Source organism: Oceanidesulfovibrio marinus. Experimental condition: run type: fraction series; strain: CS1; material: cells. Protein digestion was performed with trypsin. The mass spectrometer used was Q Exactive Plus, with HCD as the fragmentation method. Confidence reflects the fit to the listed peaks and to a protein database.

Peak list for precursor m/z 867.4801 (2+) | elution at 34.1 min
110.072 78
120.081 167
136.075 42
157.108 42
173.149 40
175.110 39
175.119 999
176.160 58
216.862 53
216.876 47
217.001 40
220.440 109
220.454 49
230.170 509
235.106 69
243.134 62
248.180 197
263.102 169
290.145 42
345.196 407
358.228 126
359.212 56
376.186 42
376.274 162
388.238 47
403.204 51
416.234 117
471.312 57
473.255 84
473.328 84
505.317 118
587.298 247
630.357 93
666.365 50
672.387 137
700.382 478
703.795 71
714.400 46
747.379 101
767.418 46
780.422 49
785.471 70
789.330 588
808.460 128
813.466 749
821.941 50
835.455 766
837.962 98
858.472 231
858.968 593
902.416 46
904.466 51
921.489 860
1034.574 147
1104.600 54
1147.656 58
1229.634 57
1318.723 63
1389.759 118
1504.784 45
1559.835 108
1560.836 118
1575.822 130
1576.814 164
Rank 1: [+229.1629]-DAGNLLPGHGGLLDR
P(correct): 0.99
Alternative assignments: none
Modified residues: a TMT 6/10/11-plex tag on the N-terminus
Formula: C72[13C]4H125N22[15N]O23
Error: +1.9 ppm
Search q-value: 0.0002
Order taken from the database: P7-G8, G10-L12
Assignments: 110.072 is H immonium | 157.108 is y1-H2O | 175.119 is y1 | 230.170 is cleaved tag | 290.145 is y2 | 345.196 is b1 | 388.238 is a2 | 416.234 is b2 | 473.255 is b3 | 587.298 is b4 | 630.357 is y6 | 666.365 is b12++ | 672.387 is a5 | 700.382 is b5 | 714.400 is b13-NH3++ | 767.418 is y7 | 780.422 is b14++ | 785.471 is a6 | 813.466 is b6 | 858.472 is prec-H2O++ | 858.968 is prec-NH3++ | 904.466 is y9-NH3 | 921.489 is y9 | 1034.574 is y10 | 1104.600 is b9 | 1147.656 is y11 | 1318.723 is y13 | 1389.759 is y14 | 1559.835 is b14 | 1560.836 is b14 isotope